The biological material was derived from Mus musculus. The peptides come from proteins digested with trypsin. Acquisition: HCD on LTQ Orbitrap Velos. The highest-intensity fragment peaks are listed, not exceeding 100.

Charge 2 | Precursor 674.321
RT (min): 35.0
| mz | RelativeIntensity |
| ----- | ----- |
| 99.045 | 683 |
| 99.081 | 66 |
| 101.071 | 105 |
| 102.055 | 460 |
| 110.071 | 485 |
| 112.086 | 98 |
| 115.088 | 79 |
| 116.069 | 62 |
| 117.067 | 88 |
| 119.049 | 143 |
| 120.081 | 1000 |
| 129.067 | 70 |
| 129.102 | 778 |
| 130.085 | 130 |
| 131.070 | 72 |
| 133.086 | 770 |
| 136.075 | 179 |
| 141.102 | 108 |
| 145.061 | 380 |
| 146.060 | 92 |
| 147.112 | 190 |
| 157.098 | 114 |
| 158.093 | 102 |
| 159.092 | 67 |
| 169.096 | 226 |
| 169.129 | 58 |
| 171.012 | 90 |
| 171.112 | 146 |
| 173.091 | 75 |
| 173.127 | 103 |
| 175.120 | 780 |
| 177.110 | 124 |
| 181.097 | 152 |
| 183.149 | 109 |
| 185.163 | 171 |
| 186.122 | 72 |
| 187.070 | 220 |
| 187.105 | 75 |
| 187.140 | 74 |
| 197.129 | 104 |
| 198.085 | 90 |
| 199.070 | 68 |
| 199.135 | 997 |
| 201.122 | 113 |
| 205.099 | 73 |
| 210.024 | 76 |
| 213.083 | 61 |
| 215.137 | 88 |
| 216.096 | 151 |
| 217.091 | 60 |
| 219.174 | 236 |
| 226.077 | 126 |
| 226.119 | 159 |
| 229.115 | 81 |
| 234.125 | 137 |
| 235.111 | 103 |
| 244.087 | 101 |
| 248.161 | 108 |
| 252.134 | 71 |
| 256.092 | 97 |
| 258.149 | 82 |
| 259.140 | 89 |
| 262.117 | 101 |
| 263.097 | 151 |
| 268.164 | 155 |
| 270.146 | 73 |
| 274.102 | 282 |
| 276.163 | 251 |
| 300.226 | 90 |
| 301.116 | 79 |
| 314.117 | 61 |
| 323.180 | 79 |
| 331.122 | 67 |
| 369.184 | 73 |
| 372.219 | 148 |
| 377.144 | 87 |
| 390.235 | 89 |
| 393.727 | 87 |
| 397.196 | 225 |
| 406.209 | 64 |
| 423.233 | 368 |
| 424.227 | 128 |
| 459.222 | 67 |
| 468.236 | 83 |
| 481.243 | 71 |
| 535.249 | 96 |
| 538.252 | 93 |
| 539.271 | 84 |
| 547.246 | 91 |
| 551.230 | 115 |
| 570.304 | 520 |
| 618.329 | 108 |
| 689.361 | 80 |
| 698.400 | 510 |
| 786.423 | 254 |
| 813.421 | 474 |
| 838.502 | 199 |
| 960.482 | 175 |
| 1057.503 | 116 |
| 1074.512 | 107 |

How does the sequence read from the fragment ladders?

At charge 2+, a precursor m/z of 674.321 gives a neutral mass of 1346.627 Da.

y ladder as read from the C-terminus, with water plus a proton (19.018) as the base:
y1 175.120: +156.102 = R
y2 276.163: +101.043 = T
y3 423.233: +147.070 = F
y4 570.304: +147.071 = F
y5 698.400: +128.096 = K
y6 813.421: +115.021 = D
y7 960.482: +147.061 = F
From the last y ion up to MH+: 387.15 = a stretch of undetermined residues

The b ions, taken from the N-terminus, build up from a proton (1.007):
b2 145.061: +144.054 = tentatively G + S, order unknown
b3 274.102: +129.041 = E

From b 274.102, y 960.482 and the neutral mass: 114.06 = N

Together the steps give (144.054 Da)ENFDKFFTR, with each open stretch written as its mass.

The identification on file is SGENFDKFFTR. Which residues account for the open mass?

Gap 144.054 -> SG (144.053)
Calculated mass 1346.626 Da; observed 1346.627 Da.

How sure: very strong, 99%
Peak assignments: 120.081 (Imm-F), 175.120 (y1), 570.304 (y4), 698.400 (y5), 813.421 (y6), 102.055 (Imm-E), 145.061 (b2), 423.233 (y3), 274.102 (b3), 276.163 (y2), 960.482 (y7), 1057.503 (y8-NH3), 158.093 (y1-NH3), 112.086 (Imm-R-NH3), 256.092 (b3-H2O), 259.140 (y2-NH3), 117.067 (a2), 377.144 (NFD internal), 406.209 (y3-NH3)